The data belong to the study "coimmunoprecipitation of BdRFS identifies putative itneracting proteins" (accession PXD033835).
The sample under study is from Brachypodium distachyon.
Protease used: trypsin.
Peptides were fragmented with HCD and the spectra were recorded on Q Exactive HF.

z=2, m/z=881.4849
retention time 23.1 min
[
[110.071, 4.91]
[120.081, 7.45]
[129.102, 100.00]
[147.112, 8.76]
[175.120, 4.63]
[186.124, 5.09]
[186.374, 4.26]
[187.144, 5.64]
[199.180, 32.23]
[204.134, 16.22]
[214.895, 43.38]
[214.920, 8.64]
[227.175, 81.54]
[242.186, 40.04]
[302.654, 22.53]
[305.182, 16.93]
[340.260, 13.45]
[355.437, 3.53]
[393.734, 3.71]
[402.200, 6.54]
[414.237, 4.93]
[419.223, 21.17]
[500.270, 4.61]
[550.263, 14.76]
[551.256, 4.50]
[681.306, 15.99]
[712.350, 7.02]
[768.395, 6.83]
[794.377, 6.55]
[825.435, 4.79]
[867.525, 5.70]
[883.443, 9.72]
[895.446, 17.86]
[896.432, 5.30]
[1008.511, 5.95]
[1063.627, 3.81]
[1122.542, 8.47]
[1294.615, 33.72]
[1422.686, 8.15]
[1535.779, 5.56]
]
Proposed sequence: ILLKGDNITLMMNTGK, 99%
Mods: none | Chemical formula: C76H136N20O23S2 | Calculated mass: 1760.9529 Da | Matched intensity: 74% | Backbone bonds with an ion: 12 of 15 | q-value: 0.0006 | Residues the ladder does not order: G5-N7
Annotation: 147.112: y1, 204.134: y2, 305.182: y3, 419.223: y4, 550.263: y5, 681.306: y6, 794.377: y7, 895.446: y8, 1008.511: y9, 1294.615: y12, 1422.686: y13, 1535.779: y14, 768.395: y14^2, 227.175: b2, 340.260: b3, 867.525: b8, 129.102: y1-H2O, 186.124: y2-H2O, 402.200: y4-NH3, 199.180: a2, 242.186: LK internal